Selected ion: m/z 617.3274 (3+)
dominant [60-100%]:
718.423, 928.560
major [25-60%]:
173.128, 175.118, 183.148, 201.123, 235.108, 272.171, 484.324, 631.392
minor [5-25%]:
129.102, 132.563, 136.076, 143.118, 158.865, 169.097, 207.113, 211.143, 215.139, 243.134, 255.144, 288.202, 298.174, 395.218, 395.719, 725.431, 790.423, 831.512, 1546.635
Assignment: TVNDSYIEPISFIVPR
How sure: 99%
Modified residues: none | Monoisotopic mass: 1848.9622 Da | Precursor error: -1.0 ppm | Cleavages seen: 8 of 15 | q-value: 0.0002 | From protein: Coronin (ASPBRDRAFT_665186, A0A1L9UYF9) | Species: Aspergillus brasiliensis | Measured neutral mass: 1848.960 Da
Matched peaks:
- 718.423: y6+
- 928.560: y8+
- 183.148: internal PI-CO
- 201.123: b2+
- 484.324: y4+
- 173.128: a2+
- 235.108: internal SF
- 631.392: y5+
- 272.171: y2+
- 175.118: y1+
- 831.512: y7+
- 211.143: internal PI
- 136.076: immonium Y
- 207.113: internal SF-CO
- 255.144: y2-NH3+
- 215.139: internal IE-CO
- 298.174: internal PIS
- 243.134: internal IE

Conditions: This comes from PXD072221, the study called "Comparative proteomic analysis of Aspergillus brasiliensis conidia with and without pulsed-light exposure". The sample is from Aspergillus brasiliensis CBS 101740. Digestion protease: trypsin. MS instrument: Q Exactive HF.